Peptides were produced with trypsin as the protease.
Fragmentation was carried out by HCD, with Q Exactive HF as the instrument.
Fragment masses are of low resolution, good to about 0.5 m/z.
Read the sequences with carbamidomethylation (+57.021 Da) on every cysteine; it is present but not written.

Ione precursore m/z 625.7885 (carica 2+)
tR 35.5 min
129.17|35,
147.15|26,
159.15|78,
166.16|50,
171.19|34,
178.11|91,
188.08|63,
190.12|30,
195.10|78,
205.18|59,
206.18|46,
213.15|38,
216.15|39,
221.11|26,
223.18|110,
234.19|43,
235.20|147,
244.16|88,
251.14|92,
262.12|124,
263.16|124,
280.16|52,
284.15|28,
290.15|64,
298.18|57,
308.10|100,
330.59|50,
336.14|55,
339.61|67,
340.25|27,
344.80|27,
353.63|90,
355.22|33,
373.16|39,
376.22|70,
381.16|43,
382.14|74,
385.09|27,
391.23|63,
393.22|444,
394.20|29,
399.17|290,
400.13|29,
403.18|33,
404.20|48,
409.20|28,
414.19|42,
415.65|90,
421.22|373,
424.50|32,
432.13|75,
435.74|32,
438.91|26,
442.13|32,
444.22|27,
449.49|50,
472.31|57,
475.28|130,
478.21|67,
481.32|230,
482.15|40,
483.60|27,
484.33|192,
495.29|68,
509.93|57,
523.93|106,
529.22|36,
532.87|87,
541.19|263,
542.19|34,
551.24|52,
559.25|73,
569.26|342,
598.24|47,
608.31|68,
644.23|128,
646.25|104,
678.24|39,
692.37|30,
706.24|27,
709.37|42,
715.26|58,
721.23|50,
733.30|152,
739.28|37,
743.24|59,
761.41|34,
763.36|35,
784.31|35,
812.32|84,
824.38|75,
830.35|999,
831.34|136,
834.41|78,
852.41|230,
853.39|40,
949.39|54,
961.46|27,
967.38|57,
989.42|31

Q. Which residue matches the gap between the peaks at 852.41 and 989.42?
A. Observed difference: 137.01. Matching residue: histidine (H). Residue mass: 137.06.

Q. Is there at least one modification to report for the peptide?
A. No modifications to list.

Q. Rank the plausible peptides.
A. LGVHPTSCHGW (prob. 0.98)

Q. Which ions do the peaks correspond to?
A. 159.15 -> imm. W, 171.19 -> b2, 205.18 -> y1, 244.16 -> y2-H2O, 262.12 -> y2, 381.16 -> y3-H2O, 399.17 -> y3, 400.13 -> y3 13C, 523.93 -> b10++, 541.19 -> y4-H2O or y9++, 559.25 -> y4, 569.26 -> y10++, 646.25 -> y5, 692.37 -> b7, 834.41 -> b8-H2O, 852.41 -> b8, 853.39 -> b8 13C, 989.42 -> b9

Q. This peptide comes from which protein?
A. L-lactate dehydrogenase C chain (LDHC, P07864), residues 178 to 188.